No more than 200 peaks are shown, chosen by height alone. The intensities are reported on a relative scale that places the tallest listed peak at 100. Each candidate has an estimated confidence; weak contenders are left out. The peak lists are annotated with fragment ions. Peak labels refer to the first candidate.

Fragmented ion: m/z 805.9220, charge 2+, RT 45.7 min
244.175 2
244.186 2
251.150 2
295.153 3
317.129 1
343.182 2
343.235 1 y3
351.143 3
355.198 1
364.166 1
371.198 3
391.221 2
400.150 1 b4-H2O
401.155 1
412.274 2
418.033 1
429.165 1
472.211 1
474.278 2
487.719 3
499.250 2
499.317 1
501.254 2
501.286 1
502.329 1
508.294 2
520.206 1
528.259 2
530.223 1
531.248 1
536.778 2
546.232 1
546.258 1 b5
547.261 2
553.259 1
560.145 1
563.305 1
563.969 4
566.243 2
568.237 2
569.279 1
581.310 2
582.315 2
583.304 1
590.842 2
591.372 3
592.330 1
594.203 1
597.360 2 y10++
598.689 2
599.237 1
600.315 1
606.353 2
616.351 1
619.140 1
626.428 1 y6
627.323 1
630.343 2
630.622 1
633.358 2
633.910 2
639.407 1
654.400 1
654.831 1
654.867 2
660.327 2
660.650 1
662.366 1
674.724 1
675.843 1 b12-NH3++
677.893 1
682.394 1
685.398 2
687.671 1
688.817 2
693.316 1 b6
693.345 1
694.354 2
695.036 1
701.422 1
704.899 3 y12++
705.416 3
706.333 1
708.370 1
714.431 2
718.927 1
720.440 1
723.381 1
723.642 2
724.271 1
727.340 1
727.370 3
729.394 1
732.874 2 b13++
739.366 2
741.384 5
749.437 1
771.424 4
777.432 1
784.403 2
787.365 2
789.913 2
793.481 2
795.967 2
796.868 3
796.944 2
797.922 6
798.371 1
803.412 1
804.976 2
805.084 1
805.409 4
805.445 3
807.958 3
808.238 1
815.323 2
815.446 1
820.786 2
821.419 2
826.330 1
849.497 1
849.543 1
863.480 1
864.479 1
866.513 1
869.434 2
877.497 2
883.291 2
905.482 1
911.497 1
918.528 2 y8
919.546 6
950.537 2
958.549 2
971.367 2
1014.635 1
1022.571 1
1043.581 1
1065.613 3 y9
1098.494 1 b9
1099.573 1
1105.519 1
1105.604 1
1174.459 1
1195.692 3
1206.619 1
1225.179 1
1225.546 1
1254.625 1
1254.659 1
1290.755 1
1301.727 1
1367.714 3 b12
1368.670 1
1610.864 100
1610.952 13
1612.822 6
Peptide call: SDNTKFYEILGVPK
Confidence: 90%
Not ruled out: none found
PTMs: none; Theoretical neutral mass: 1609.8352 Da; Share of listed intensity explained: 6%; Bonds covered: 9 of 13; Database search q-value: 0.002; Measured neutral mass: 1609.829 Da; Order not fixed by the main ion series: S1-D2, N3-T4, Y7-E8, L10-G11

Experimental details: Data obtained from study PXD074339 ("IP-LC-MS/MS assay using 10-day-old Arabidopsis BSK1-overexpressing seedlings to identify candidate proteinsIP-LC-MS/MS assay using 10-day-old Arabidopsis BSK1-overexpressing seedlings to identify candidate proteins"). The sample under study is from Arabidopsis thaliana. Recorded for this sample: material: seedlings; time: 10 days; extract: anti-GFP immunoprecipitation. Digestion protease: trypsin. Instrument: timsTOF Pro; fragmentation: CID.